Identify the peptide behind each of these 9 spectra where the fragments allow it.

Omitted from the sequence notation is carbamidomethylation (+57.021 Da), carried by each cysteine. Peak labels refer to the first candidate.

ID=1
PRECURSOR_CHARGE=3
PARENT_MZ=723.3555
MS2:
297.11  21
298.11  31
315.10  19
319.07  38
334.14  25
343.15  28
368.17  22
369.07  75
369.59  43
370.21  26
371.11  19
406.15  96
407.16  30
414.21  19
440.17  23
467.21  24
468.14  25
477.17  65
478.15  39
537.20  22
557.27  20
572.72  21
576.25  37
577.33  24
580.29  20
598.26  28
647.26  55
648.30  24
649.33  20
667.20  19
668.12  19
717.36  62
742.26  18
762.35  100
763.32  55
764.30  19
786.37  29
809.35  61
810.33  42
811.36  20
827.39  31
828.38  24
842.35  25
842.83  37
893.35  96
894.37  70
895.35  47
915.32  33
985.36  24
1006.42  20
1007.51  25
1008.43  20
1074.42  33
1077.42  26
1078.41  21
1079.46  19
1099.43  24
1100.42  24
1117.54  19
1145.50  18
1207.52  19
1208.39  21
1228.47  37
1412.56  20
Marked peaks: y3+ (319.07); y4+ (406.15); y5+ (477.17); y6+ (576.25); y7+ (647.26); y8+ (762.35); y9+ (893.35); y10+ (1006.42); y11+ (1077.42); y12+ (1228.47); y14+ (1412.56); y15++ (742.26); y17++ (842.83); y20++ (985.36); b3+ (315.10); b6+ (598.26); b7++ (343.15); b9+ (827.39); b9++ (414.21); b3-H2O+ (297.11); b4-H2O+ (368.17); b4-NH3+ (369.07); b5-H2O+ (467.21); b5-NH3+ (468.14); b6-H2O+ (580.29); b7-H2O+ (667.20); b9-H2O+ (809.35); b11-H2O++ (537.20); b12-NH3+ (1145.50); b12-H2O++ (572.72); prec-H2O+++ (717.36); y4+ isotope (407.16); y7+ isotope (648.30); y8+ isotope (763.32); y9+ isotope (894.37); y11+ isotope (1078.41)
Potential peptides:
1) QADAVLSAALEAIMDAVASGDK with a sodium ion in place of a proton (+21.982 Da) (unlocalised) (0.90)

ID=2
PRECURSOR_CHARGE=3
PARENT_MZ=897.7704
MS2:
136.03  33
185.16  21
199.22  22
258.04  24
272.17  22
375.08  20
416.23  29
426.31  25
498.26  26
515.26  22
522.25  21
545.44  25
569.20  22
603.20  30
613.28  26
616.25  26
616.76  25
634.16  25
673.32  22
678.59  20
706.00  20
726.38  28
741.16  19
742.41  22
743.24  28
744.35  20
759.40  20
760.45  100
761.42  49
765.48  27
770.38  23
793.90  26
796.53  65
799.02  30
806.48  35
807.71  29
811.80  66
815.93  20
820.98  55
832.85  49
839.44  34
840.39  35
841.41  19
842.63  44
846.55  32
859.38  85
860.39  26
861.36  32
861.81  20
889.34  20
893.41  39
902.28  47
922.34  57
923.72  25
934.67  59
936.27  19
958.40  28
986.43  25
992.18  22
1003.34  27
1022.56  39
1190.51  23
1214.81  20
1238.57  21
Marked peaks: y4+ (416.23); y5+ (515.26); y6+ (616.25); y7+ (673.32); y8+ (760.45); y9+ (859.38); y10+ (1022.56); y12+ (1238.57); y17++ (889.34); b7+ (770.38); y5-NH3+ (498.26); b8-H2O+ (839.44); b8-NH3+ (840.39); a2+ or y5++ (258.04); y8-H2O+ or a7+ (742.41); Y immonium (136.03); y8+ isotope (761.42); b8-NH3+ isotope (841.41)
Potential peptides:
1) WVLSGINSGGNM(ox)GYDTYVSGTVAAVR isolated at M+1 (0.90)

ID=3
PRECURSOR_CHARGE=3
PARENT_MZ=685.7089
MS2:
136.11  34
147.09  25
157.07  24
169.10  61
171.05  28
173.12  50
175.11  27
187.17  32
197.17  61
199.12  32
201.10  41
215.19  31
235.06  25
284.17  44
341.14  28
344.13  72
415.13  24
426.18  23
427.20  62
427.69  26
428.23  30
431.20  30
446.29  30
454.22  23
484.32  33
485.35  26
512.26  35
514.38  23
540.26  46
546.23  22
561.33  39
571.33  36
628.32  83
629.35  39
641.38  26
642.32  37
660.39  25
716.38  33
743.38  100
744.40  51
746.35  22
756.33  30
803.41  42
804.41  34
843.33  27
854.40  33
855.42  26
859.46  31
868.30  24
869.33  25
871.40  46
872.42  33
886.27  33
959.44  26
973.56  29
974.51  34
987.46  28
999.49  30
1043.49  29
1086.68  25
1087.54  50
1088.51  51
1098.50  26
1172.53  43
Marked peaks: y1+ (175.11); y4+ (484.32); y5+ (571.33); y6+ (628.32); y7+ (743.38); y8+ (871.40); y10+ (1087.54); b2+ (215.19); y1-H2O+ (157.07); a2+ (187.17); a3+ (284.17); y6+ isotope (629.35); y7+ isotope (744.40)
Potential peptides:
1) LTPVPVFTITDQN(deam)GSPLVR (0.95)

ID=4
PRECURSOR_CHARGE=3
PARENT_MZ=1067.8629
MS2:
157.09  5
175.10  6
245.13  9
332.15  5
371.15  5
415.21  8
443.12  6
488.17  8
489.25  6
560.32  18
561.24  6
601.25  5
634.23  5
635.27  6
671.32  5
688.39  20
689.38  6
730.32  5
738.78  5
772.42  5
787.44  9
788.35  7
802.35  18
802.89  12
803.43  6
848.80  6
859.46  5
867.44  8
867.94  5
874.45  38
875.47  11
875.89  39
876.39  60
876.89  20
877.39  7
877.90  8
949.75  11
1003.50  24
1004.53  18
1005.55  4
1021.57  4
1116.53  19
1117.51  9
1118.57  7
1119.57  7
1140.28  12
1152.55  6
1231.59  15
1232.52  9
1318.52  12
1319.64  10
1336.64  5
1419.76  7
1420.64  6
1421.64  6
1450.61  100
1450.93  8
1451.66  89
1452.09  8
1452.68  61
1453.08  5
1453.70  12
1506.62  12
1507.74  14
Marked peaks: y1+ (175.10); y5+ (560.32); y6+ (688.39); y7+ (787.44); y8+ (874.45); y9+ (1003.50); y10+ (1116.53); y11+ (1231.59); y12+ (1318.52); y13+ (1419.76); y14+ (1506.62); y15++ (802.35); y16++ (876.39); b6+ (601.25); b29++ (1450.61); y1-H2O+ (157.09); y6-NH3+ (671.32); y5+ isotope (561.24); y6+ isotope (689.38); y8+ isotope (875.47); y9+ isotope (1004.53); y10+ isotope (1117.51); y11+ isotope (1232.52); y12+ isotope (1319.64); y13+ isotope (1420.64)
Potential peptides:
1) SVITTVISAADAAGRFPSTSDLESVQGSIQR with a calcium ion in place of two protons (+37.947 Da); the site is not settled (0.90)

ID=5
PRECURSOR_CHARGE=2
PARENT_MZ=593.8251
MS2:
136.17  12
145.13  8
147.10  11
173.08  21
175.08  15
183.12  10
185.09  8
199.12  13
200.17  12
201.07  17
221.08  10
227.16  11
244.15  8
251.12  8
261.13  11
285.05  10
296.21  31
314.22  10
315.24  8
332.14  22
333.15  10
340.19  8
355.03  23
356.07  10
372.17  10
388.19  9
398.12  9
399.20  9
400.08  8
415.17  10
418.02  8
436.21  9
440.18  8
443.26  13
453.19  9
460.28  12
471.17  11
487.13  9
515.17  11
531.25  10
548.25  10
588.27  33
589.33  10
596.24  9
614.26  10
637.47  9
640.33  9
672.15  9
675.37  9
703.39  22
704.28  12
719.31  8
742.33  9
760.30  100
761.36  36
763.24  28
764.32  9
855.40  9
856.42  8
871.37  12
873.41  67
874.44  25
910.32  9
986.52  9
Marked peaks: y1+ (147.10); y3+ (261.13); y4+ (332.14); y5+ (460.28); y6+ (531.25); y7+ (588.27); y8+ (703.39); y9+ (760.30); y10+ (873.41); y11+ (986.52); b2+ (201.07); b3+ (314.22); b9+ (855.40); b2-H2O+ (183.12); b3-H2O+ (296.21); a2+ (173.08); y7+ isotope (589.33); y8+ isotope (704.28); y9+ isotope (761.36); y10+ isotope (874.44)
Potential peptides:
1) ISILGN(deam)GAQAGGK (0.98)

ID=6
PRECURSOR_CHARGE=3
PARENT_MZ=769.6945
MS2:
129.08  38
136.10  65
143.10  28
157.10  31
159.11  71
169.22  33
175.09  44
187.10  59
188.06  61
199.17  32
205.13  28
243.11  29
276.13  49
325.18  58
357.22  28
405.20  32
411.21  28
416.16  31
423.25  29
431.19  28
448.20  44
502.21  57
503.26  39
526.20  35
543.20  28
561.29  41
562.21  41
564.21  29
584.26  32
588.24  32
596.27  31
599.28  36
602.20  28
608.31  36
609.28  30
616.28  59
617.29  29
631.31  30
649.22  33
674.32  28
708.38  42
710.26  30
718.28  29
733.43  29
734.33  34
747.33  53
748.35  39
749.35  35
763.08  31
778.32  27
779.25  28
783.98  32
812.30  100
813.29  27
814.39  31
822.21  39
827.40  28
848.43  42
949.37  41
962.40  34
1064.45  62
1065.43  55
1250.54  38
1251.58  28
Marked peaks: y1+ (175.09); y2+ (276.13); y3+ (405.20); y4+ (502.21); y5+ (616.28); y6+ (747.33); y7+ (848.43); y8+ (949.37); y9+ (1064.45); y10+ (1250.54); b4+ (357.22); y1-H2O+ (157.10); b6-NH3+ (602.20); a2+ (143.10); W immonium (159.11); y5+ isotope (617.29); y10+ isotope (1251.58)
Potential peptides:
1) GLGEMMPVQLWDTTMNPETR isolated at M+1 (0.99)

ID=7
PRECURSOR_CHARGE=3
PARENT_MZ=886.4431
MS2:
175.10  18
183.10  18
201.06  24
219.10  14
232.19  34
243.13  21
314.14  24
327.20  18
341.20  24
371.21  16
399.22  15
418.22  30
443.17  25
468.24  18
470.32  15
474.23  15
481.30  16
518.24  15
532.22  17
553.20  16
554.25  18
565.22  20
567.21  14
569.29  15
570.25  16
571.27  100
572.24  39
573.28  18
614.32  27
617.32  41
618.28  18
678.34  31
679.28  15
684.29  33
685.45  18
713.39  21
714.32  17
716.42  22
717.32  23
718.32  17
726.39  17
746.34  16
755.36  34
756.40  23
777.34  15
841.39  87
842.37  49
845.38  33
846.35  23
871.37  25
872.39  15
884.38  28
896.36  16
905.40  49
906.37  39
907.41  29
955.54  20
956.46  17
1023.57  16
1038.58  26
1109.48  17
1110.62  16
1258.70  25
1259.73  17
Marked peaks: y1+ (175.10); y2+ (232.19); y4+ (474.23); y5+ (571.27); y6+ (684.29); y7+ (755.36); y8+ (884.38); y9+ (955.54); b2+ (201.06); b3+ (314.14); b4+ (443.17); y5-H2O+ (553.20); y5-NH3+ (554.25); b2-H2O+ (183.10); b7-H2O+ (726.39); y5+ isotope (572.24); y6+ isotope (685.45)
Potential peptides:
1) SILEIGMFTGYSALAM(ox)AEALPQNGR isolated at M+1 (0.70)
2) SILEIGM(ox)FTGYSALAMAEALPQNGR isolated at M+1 (0.25)
The site of the modification is ambiguous.

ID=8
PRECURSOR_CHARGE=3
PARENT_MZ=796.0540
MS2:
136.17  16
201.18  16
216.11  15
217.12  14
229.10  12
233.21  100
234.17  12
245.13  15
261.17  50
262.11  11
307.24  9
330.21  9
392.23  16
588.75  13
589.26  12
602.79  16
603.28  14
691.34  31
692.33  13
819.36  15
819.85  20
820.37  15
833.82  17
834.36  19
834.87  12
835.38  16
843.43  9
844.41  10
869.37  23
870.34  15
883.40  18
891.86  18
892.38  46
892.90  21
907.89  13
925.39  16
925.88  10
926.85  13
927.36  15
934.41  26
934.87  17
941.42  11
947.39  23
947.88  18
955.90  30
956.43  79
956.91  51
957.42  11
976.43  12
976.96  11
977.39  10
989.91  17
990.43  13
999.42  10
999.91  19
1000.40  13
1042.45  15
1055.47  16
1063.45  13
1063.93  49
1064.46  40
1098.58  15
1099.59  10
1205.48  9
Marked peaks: y6+ (691.34); y15++ (834.36); y16++ (907.89); y17++ (956.43); y19++ (1063.93); b2+ (261.17); b10++ (602.79); b17++ (925.39); b18++ (989.91); y2-NH3+ (229.10); y3-NH3+ (392.23); b3-H2O+ (330.21); a2+ (233.21); Y immonium (136.17); y6+ isotope (692.33)
Potential peptides:
1) FLSQPFFVAEVFTGSPGQYVK plus a calcium ion in place of two protons (+37.947 Da), site not determined (0.40)
2) other (0.60)

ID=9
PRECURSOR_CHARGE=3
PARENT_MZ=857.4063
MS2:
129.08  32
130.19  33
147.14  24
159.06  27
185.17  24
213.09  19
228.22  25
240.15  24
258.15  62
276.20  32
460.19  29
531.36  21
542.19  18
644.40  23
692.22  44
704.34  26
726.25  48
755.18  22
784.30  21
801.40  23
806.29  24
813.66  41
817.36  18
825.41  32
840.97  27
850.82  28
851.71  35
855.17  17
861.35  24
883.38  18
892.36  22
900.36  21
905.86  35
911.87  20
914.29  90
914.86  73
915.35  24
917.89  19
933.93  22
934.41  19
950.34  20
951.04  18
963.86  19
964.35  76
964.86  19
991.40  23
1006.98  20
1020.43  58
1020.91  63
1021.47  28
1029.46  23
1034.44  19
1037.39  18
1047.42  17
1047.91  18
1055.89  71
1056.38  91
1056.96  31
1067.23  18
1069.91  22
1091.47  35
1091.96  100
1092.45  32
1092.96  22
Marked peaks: y1+ (147.14); y4+ (460.19); y5+ (531.36); y6+ (644.40); y10+ (1029.46); y17++ (905.86); y18++ (933.93); y19++ (991.40); b6+ (704.34); b17++ (914.29); b18++ (964.35); b19++ (1020.91); b20++ (1056.38); b21++ (1091.96); y1-H2O+ (129.08); b3-H2O+ or y2-H2O+ (258.15); y2+ or b3+ (276.20); prec-H2O+++ (851.71); W immonium (159.06)
Potential peptides:
1) TSSWQNGPTISETNSAQVLAALEK with a calcium ion in place of two protons (+37.947 Da) (unlocalised) (0.40)
2) other (0.60)

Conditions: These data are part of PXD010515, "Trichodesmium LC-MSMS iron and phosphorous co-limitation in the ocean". organism=Trichodesmium erythraeum IMS101. Digestion enzyme: trypsin. Mass spectrometer used: Orbitrap Fusion. Fragment tolerance: 0.5 m/z.